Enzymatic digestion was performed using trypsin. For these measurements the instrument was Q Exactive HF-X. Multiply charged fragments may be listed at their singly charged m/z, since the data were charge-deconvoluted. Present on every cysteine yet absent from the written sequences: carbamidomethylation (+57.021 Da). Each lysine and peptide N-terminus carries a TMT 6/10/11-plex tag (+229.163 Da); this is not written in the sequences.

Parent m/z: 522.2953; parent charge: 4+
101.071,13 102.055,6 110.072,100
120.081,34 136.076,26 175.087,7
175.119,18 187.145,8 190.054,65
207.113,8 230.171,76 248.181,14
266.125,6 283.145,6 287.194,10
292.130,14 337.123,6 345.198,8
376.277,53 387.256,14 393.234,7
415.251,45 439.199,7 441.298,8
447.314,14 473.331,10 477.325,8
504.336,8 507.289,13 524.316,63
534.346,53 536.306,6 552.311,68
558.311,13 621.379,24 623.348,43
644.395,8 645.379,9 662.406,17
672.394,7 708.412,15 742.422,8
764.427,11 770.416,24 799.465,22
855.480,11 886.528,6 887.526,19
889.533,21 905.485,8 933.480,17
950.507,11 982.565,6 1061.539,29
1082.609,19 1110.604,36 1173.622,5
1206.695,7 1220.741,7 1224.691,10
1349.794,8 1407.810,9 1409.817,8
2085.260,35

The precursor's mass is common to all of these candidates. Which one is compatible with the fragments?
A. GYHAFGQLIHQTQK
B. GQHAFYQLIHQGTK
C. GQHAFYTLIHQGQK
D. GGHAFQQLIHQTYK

B; GQHAFYQLIHQGTK. b and y ion matches: 3 for A, 12 for B, 8 for C and 3 for D.

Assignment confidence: high
Labelled peaks: 376.277 -> y1 | 477.325 -> y2 | 534.346 -> y3 | 662.406 -> y4 | 799.465 -> y5 | 287.194 -> b1 | 415.251 -> b2 | 552.311 -> b3 | 623.348 -> b4 | 770.416 -> b5 | 933.480 -> b6 | 1061.539 -> b7 | 644.395 -> y4-H2O | 645.379 -> y4-NH3 | 387.256 -> a2 | 524.316 -> a3 | 742.422 -> a5 | 905.485 -> a6 | 266.125 -> internal-QH | 292.130 -> internal-YQ | 439.199 -> internal-FYQ | 101.071 -> immonium Q | 110.072 -> immonium H | 120.081 -> immonium F | 136.076 -> immonium Y | 230.171 -> tag ion